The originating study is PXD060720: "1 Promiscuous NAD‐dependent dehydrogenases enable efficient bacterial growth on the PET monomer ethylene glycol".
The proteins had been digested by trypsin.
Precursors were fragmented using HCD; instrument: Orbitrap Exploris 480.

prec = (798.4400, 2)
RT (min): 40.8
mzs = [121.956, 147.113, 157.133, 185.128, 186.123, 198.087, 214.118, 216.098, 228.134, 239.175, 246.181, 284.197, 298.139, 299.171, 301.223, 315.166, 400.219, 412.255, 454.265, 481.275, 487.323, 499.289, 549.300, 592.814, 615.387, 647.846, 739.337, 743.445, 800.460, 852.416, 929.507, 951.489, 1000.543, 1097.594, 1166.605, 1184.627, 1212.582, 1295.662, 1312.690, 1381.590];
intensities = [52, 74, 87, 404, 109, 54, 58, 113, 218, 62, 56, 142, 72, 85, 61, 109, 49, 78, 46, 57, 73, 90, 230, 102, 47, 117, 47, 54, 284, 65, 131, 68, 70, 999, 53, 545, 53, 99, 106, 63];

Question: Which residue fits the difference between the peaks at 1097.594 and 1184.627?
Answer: That is a gap of 87.033, so it matches serine (S) (residue mass 87.032).

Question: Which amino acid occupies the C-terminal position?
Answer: Lysine [K].

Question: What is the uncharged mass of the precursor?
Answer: 1594.865 Da, found by subtracting 1.00728 from the m/z and multiplying the difference by 2.

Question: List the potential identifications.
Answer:
  LAVQSPAEGGAQGALVK [0.99]

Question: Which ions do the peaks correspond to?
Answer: 147.113 y1; 157.133 a2; 185.128 b2; 198.087 int(QS-18); 216.098 int(QS); 228.134 int(VQ); 246.181 y2; 284.197 b3; 298.139 int(PAE); 299.171 int(AVQ); 315.166 int(VQS); 412.255 b4; 481.275 b5-18; 487.323 y5; 499.289 b5; 549.300 y12^2; 592.814 y13^2; 615.387 y6; 647.846 y14-18^2; 743.445 y8; 800.460 y9; 929.507 y10; 1000.543 y11; 1097.594 y12; 1166.605 y13-18; 1184.627 y13; 1295.662 y14-17; 1312.690 y14

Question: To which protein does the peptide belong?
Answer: N-acetylmuramoyl-L-alanine amidase (Pden_1817, A1B320), residues 122 to 138.